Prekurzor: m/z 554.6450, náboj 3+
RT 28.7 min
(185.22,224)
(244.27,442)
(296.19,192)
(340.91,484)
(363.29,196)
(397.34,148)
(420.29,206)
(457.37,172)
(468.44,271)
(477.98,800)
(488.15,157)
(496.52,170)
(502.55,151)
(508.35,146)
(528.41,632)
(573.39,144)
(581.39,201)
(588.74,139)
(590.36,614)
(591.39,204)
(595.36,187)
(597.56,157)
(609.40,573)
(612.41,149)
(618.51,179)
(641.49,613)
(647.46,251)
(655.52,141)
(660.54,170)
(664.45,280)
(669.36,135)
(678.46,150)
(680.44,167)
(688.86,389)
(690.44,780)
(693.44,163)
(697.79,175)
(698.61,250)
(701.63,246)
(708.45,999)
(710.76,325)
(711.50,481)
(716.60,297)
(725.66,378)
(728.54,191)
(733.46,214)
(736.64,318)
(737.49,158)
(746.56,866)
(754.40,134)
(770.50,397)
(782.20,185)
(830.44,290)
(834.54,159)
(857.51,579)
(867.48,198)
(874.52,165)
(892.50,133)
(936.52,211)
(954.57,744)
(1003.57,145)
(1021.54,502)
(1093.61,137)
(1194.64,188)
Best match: VITH(cam)TVPSELANVPK (prob. 0.70); alternatively anything else (prob. 0.30)
Observed mass: 1660.913 Da
Marked peaks:
708.45,b6
477.98,y9^2
690.44,b6-H2O
954.57,y9
528.41,y5
641.49,y6
857.51,y8
609.40,b5
1021.54,b9
244.27,y2
770.50,y7
725.66,y13^2
716.60,y13-H2O^2
185.22,a2
936.52,y9-H2O
420.29,y8-H2O^2
581.39,a5
296.19,b3-H2O or b5-H2O^2
782.20,y14^2
457.37,y4
660.54,b12^2
680.44,a6
874.52,b8-H2O
502.55,b9-H2O^2
508.35,b4
1003.57,b9-H2O
892.50,b8

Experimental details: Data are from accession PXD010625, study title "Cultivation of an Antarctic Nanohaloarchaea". Experimental condition: run type: fraction series; organism: Candidatus Nanohaloarchaeum antarcticus with Halorubrum lacusprofundi (enrichment co-culture); material: cells (whole cell protein extract); extract: SDS-PAGE gel slice, in-gel trypsin digest; fraction: gel slice below 52 kDa. Digestion was done with trypsin. MS used: Orbitrap Fusion Lumos. Fragments were measured at unit resolution, so match them within 0.5 m/z.